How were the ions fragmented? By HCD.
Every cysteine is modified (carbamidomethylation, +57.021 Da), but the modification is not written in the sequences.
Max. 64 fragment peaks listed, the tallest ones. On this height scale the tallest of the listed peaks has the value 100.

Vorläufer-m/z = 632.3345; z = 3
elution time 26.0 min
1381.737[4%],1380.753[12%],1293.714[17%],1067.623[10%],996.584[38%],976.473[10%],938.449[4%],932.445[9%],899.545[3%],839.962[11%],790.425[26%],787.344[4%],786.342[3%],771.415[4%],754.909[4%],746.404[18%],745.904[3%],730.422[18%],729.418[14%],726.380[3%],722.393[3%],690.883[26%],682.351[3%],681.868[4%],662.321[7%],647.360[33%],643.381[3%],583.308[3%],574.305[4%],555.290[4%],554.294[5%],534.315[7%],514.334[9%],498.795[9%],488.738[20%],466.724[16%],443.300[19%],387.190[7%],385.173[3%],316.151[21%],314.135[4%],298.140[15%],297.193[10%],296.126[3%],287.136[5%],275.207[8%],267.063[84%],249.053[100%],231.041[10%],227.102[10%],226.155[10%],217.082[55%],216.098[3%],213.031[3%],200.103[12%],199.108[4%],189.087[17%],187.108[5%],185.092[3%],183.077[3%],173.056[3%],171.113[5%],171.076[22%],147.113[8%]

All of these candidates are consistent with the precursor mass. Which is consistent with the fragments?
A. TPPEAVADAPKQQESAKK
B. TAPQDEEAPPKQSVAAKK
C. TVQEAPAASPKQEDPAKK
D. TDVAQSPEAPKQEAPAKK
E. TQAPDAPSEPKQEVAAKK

The peptide is TDVAQSPEAPKQEAPAKK (D). Tally of matched b and y ions: 3 for A, 2 for B, 3 for C, 20 for D and 2 for E.

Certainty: very strong
Identified fragments: 147.113: y1; 275.207: y2; 443.300: y4; 514.334: y5; 643.381: y6; 899.545: y8; 996.584: y9; 498.795: y9^2+; 1067.623: y10; 534.315: y10^2+; 1293.714: y12; 647.360: y12^2+; 1380.753: y13; 690.883: y13^2+; 754.909: y14^2+; 790.425: y15^2+; 839.962: y16^2+; 217.082: b2; 316.151: b3; 387.190: b4; 681.868: y13-18^2+; 745.904: y14-18^2+; 746.404: y14-17^2+; 298.140: b3-18; 189.087: a2; 171.113: int. VA; 185.092: int. SP; 199.108: int. PE-28; 200.103: int. AQ; 216.098: int. QS; 226.155: int. PK; 227.102: int. PE; 287.136: int. AQS; 296.126: int. SPE-18; 297.193: int. APK; 314.135: int. SPE; 385.173: int. SPEA; 554.294: int. PKQEA